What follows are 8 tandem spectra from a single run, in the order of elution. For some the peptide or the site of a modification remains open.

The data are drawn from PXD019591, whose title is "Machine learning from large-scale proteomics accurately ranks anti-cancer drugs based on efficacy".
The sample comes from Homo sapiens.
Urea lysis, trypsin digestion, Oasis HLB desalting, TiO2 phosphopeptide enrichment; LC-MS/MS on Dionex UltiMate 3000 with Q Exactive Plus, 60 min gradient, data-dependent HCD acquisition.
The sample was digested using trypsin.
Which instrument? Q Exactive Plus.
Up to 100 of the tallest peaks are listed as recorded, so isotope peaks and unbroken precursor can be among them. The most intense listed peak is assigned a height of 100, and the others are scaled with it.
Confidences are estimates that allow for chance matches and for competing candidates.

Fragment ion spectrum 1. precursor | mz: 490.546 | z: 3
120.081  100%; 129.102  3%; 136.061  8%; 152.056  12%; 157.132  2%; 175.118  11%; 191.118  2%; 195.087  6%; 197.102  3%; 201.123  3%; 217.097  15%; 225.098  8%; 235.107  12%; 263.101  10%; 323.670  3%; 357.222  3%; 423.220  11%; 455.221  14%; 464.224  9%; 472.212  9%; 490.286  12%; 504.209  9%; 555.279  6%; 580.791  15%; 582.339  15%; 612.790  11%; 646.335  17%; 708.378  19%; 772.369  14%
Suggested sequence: FDLSHGS(ph)PQM(ox)VR
ID confidence: almost certain, 99%
Could also be: nothing close
Explained peaks: y1 = 175.118, y5 = 646.335, y5++ = 323.670, y8++ = 504.209, b2 = 263.101, y3-CH4SO = 357.222, y5-CH4SO = 582.339, y7-H3PO4 = 772.369, y8-H3PO4++ = 455.221, y8-CH4SO++ = 472.212, y10-H3PO4++ = 555.279, y11-H3PO4++ = 612.790, a2 = 235.107, internal HG = 195.087, internal SH-CO = 197.102, internal LS = 201.123, internal SH = 225.098, imm F = 120.081

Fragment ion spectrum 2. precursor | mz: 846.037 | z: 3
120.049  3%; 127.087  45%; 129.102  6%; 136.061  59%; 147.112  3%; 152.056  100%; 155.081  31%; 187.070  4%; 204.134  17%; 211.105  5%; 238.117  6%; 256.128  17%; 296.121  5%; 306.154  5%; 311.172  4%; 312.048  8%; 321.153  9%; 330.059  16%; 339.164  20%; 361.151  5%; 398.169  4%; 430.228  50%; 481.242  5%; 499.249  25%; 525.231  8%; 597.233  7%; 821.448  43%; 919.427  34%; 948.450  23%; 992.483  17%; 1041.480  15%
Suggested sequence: GPTTGEGALDLSDVHS(ph)PPKS(ph)PEGK
ID confidence: more likely than not, 70%
Could also be: GPTTGEGALDLS(ph)DVHSPPKS(ph)PEGK (less likely, 15%)
Explained peaks (best match): y1 = 147.112, y2 = 204.134, y4 = 430.228, y8 = 919.427, b2 = 155.081, b3 = 256.128, y1-H2O = 129.102, y5-H3PO4 = 499.249, y8-H3PO4 = 821.448, y18-H3PO4++ = 948.450, y20-H3PO4++ = 1041.480, b3-H2O = 238.117, b4-H2O = 339.164, b6-H2O = 525.231, a2 = 127.087, internal GE = 187.070

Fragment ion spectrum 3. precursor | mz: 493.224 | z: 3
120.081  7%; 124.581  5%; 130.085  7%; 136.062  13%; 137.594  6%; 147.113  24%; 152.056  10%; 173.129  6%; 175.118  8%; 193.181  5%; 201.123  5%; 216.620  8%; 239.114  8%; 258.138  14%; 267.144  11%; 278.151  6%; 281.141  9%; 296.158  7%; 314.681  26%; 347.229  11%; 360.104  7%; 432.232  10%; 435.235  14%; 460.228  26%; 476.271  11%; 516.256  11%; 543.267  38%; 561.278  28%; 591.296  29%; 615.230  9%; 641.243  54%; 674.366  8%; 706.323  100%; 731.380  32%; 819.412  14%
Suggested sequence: S(ph)RSFTLDDESLK
ID confidence: about even, 50%
Could also be: SRS(ph)FTLDDESLK (about even, 45%)
Explained peaks (best match): y1 = 147.113, y3 = 347.229, y4 = 476.271, y5 = 591.296, y6 = 706.323, y7 = 819.412, y1-NH3 = 130.085, b4-H3PO4 = 460.228, b5-H3PO4 = 561.278, b5-H2O = 641.243, b5-H3PO4++ = 281.141, b6-H3PO4 = 674.366, internal SL-CO = 173.129, internal SL = 201.123, internal DDE = 360.104, imm F = 120.081

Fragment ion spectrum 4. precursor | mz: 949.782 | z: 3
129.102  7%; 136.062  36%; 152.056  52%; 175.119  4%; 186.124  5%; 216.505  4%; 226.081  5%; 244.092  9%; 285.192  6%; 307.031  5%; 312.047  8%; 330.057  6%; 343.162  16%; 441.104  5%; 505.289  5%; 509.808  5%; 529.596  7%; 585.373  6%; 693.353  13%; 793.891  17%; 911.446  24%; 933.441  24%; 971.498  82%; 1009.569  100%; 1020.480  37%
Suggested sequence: QDVVGKT(ph)PPSTTVGSHS(ph)PPETPVLTR
ID confidence: about even, 40%
Could also be: QDVVGKT(ph)PPSTTVGS(ph)HSPPETPVLTR (less likely, 10%)
Explained peaks (best match): y1 = 175.119, y5 = 585.373, y9 = 1009.569, y9++ = 505.289, b2 = 244.092, b3 = 343.162, y3-H2O++ = 186.124, y19-H3PO4++ = 971.498, b2-H2O = 226.081, internal VGK = 285.192

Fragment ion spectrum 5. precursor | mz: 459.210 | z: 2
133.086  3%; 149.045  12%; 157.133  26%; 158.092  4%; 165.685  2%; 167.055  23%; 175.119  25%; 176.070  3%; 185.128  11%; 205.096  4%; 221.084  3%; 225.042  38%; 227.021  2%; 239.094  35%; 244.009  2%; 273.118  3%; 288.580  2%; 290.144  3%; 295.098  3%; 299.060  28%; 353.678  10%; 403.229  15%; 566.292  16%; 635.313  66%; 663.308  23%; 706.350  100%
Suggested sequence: LAS(ph)YLDR
ID confidence: almost certain, 99%
Could also be: nothing close
Explained peaks: y1 = 175.119, y2 = 290.144, y3 = 403.229, y4 = 566.292, b2 = 185.128, y1-NH3 = 158.092, y2-NH3 = 273.118, y5-H3PO4 = 635.313, y6-H3PO4 = 706.350, y6-H3PO4++ = 353.678, a2 = 157.133

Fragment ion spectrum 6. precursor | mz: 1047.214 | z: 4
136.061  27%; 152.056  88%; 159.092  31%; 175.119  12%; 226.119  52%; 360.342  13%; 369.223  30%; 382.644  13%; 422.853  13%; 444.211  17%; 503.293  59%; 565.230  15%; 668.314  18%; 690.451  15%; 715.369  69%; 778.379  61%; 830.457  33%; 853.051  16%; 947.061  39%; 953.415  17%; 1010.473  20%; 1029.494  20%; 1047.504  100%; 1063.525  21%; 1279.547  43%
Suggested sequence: LNALNHDPTSPQWGPGPSGEQPMEGSHQGAPES(ph)PDSLQR
ID confidence: about even, 55%
Could also be: nothing close
Explained peaks: y1 = 175.119, y4 = 503.293, y6 = 715.369, y24++ = 1279.547, b7 = 778.379, b10 = 1063.525, y9-H3PO4 = 1010.473, internal PQ = 226.119, internal DSLQ = 444.211, imm W = 159.092

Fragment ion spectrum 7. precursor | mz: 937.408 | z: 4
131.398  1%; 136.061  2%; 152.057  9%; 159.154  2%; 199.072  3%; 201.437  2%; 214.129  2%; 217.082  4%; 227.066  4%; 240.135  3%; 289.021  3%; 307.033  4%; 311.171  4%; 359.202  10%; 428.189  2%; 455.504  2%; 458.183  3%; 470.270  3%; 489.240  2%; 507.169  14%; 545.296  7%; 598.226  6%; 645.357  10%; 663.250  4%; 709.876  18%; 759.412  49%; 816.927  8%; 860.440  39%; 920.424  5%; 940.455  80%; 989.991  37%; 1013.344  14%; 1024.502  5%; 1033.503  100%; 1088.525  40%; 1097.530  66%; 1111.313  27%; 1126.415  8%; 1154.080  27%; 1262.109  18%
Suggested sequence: RGS(ph)DAS(ph)DFDISEIQSVC(cam)SDVETVPQTHRPTPR
ID confidence: highly likely, 90%
Could also be: nothing close
Explained peaks: y4 = 470.270, y9++ = 545.296, y11++ = 645.357, y12++ = 709.876, y13++ = 759.412, y14++ = 816.927, y15++ = 860.440, y16++ = 940.455, y17++ = 989.991, y18++ = 1033.503, y19++ = 1097.530, y20++ = 1154.080, y22++ = 1262.109, b2 = 214.129, b9 = 1111.313, y18-H2O++ = 1024.502, y19-H2O++ = 1088.525, b9-H3PO4 = 1013.344, b9-H3PO4++ = 507.169, b10-H3PO4 = 1126.415, internal SE-H2O = 199.072, internal SE = 217.082

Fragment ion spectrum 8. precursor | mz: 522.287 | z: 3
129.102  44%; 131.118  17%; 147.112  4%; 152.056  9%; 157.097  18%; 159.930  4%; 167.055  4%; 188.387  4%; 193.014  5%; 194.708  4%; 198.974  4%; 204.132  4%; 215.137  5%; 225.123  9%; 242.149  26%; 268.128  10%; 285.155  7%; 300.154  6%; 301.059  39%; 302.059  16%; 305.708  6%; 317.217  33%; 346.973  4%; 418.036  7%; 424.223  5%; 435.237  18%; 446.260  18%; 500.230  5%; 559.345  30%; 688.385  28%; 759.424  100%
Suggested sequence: LQAS(ph)KIRELLADK
ID confidence: highly likely, 90%
Could also be: nothing close
Explained peaks: y1 = 147.112, y4 = 446.260, y5 = 559.345, y6 = 688.385, b2 = 242.149, y1-H2O = 129.102, b2-NH3 = 225.123, internal LAD = 300.154